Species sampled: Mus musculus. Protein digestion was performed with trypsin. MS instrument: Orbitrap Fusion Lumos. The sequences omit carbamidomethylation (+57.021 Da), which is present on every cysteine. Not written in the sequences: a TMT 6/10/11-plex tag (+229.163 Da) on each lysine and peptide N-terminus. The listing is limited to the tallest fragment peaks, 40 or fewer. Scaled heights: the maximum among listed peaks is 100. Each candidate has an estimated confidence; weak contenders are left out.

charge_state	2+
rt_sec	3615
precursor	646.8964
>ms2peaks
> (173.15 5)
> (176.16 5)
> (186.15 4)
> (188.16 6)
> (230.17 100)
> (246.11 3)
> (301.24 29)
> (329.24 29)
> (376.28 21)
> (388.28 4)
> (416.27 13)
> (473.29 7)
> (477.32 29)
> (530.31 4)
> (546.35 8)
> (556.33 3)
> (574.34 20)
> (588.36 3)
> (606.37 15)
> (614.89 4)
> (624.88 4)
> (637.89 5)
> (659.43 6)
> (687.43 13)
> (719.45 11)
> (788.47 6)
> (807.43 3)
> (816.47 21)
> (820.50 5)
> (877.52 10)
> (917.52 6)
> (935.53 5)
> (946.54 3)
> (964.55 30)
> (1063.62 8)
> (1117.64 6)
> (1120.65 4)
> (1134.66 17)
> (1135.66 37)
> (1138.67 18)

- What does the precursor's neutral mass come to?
  1291.778 Da, the result of (m/z minus 1.00728) times 2.

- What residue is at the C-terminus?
  K (lysine).

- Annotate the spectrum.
  230.17: intact tag | 246.11: int SGT | 301.24: a1 | 329.24: b1 | 376.28: y1 | 388.28: a2 | 416.27: b2 | 473.29: b3 | 477.32: y2 | 546.35: a4 | 556.33: b4-H2O | 574.34: b4 | 588.36: y3-H2O | 606.37: y3 | 637.89: prec-H2O 2+ | 659.43: a5 | 687.43: b5 | 719.45: y4 | 788.47: a6 | 816.47: b6 | 820.50: y5 | 877.52: y6 | 917.52: b7 | 946.54: y7-H2O | 964.55: y7

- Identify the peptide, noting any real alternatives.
  VSGTLETK
Confidence in the match: 0.99

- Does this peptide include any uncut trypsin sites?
  None.